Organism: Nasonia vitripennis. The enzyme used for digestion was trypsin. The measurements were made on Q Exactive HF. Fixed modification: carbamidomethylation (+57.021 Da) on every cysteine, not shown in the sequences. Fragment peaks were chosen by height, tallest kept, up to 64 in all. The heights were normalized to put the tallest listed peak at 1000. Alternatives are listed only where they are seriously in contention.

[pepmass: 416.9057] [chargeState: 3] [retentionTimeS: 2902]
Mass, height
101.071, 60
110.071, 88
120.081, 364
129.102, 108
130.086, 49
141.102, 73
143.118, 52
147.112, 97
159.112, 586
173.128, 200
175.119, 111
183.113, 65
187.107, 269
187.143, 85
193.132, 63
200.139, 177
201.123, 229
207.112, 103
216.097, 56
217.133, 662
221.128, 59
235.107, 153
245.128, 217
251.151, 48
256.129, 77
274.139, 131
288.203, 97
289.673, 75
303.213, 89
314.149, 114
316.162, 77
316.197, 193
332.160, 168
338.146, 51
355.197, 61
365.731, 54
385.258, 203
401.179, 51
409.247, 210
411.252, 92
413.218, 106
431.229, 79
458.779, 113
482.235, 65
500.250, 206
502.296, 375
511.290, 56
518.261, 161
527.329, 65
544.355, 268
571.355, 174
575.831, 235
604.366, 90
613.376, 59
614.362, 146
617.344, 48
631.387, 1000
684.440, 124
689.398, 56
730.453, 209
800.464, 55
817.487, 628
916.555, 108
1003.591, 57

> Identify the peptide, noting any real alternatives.
1. NIEAHLSVPLR [0.99]

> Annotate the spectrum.
110.071 [immonium H], 175.119 [y_1], 193.132 [y_3^2], 200.139 [a_2], 288.203 [y_2], 385.258 [y_3], 411.252 [y_7^2], 511.290 [y_9^2], 571.355 [y_5], 684.440 [y_6]

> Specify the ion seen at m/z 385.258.
m/z 385.258 is assigned as y_3, that is, the last 3 residues (PLR), charge 1+.

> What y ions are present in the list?
y1, y2, y3, y5, y6, y7 and y9.

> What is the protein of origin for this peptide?
Apolipophorins (100120378, A0A7M7G5E8), residues 2894 to 2904.

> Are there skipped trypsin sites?
No missed sites.